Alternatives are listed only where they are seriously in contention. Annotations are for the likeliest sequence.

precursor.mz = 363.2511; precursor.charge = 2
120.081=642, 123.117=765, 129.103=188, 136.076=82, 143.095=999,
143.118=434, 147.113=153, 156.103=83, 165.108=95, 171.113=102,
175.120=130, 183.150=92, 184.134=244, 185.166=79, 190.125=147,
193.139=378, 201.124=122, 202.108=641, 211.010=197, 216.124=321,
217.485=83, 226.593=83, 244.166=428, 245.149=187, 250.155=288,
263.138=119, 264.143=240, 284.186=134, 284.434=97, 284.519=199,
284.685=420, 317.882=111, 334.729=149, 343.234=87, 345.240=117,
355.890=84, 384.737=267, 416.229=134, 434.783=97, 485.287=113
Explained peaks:
y1 +K	147.113
y2 +P	244.166
y3 +V	343.234
b2 +GL	171.113
y1-H2O	129.103
a2	143.118
Putative IDs:
1) GLVIVPK (prob. 90%)
Modifications: none | Elemental formula: C35H64N8O8 | Monoisotopic mass: 724.4847 Da | Matched intensity: 15% | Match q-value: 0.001 | Order not shown by the fragments: G1-L2, V3-I4

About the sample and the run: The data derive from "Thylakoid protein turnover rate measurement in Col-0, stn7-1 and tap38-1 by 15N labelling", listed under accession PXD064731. The sample was sourced from Arabidopsis thaliana. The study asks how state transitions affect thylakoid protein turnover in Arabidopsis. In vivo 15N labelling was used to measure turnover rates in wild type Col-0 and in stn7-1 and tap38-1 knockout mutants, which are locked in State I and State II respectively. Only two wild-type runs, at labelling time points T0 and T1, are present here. The sample: strain: Col-0; genotype: wild type; treatment: 15N metabolic labelling. The peptides result from digestion with trypsin. Recorded with HCD fragmentation (instrument: Orbitrap Exploris 240).